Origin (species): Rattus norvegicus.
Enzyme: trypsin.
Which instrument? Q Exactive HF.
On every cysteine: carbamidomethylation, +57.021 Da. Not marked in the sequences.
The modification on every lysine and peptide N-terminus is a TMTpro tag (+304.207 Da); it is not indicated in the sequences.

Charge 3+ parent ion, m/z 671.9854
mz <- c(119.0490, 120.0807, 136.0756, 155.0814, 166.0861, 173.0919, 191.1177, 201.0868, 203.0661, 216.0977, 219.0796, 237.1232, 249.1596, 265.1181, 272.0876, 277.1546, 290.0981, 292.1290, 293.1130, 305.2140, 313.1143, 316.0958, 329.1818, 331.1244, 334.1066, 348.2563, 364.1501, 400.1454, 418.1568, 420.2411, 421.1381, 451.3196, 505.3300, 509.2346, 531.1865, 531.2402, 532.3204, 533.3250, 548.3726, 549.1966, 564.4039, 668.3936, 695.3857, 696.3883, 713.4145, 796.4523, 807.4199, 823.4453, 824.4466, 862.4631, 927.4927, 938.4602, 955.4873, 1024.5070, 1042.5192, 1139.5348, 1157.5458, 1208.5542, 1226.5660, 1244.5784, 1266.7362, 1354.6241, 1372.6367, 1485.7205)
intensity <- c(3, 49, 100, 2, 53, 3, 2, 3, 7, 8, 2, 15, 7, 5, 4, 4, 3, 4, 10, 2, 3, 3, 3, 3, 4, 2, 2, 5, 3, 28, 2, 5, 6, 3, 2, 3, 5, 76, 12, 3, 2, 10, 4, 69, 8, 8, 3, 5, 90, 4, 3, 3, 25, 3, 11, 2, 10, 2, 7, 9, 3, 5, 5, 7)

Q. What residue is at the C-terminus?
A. Phenylalanine, written F.

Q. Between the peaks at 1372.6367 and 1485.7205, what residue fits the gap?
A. gap=113.0838; residue=leucine or isoleucine (L/I); residue mass=113.0841

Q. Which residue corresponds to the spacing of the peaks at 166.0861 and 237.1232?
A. The interval measures 71.0371 and matches alanine (A), residue mass 71.0371.

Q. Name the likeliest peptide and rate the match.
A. DLYQMSDSQLYEAF
ID confidence: 99%
Competing matches: n/a

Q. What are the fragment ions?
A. 136.08 -> imm. Y, 824.45 -> b4, 533.33 -> b2, 696.39 -> b3, 166.09 -> y1, 120.08 -> imm. F, 420.24 -> b1, 955.49 -> b5, 237.12 -> y2, 1042.52 -> b6, 293.11 -> int(YE), 1157.55 -> b7, 668.39 -> a3, 1244.58 -> b8, 216.10 -> int(SQ), 796.45 -> a4, 1485.72 -> b10, 203.07 -> int(SD), 249.16 -> int(LY-CO), 1226.57 -> b8-H2O, 505.33 -> a2, 265.12 -> int(YE-CO), 1354.62 -> b9-H2O, 1372.64 -> b9, 277.15 -> int(LY), 334.11 -> int(MSD), 272.09 -> int(SDS-H2O), 292.13 -> int(YQ), 173.09 -> int(EA-CO), 418.16 -> int(SDSQ), 290.10 -> int(SDS), 1024.51 -> b6-H2O, 329.18 -> int(SQL), 313.11 -> int(DSQ-H2O), 927.49 -> a5, 331.12 -> int(DSQ), 201.09 -> int(EA), 807.42 -> b4-NH3, 316.10 -> int(MSD-H2O), 938.46 -> b5-NH3, 364.15 -> int(YEA), 1139.53 -> b7-H2O, 219.08 -> int(MS), 305.21 -> whole tag, 421.14 -> int(MSDS)

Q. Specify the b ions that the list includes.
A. b1, b2, b3, b4, b5, b6, b7, b8, b9 and b10.

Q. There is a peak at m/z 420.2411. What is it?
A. The peak at m/z 420.2411 belongs to b1, i.e. the first residue (D), charge 1+.